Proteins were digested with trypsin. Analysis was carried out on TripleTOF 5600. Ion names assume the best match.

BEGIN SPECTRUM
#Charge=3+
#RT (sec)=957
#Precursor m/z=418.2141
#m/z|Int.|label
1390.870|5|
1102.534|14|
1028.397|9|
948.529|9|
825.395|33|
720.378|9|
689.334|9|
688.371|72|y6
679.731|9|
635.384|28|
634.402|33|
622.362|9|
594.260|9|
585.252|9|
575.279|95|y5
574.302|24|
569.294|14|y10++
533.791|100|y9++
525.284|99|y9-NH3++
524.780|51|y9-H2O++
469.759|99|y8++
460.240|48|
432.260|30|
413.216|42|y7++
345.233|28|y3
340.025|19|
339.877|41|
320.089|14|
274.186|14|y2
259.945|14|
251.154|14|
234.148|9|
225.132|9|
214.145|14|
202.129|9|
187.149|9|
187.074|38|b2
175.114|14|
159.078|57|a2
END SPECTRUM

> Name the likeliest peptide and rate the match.
#1 DAQLHLDDAVR, secure

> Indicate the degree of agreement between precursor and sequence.
Calculated m/z 418.2142 implies an error of -0.2 ppm.

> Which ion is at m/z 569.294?
What appears at m/z 569.294 is y10++, namely the last 10 residues (AQLHLDDAVR), charge 2+.

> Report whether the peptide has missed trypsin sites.
None.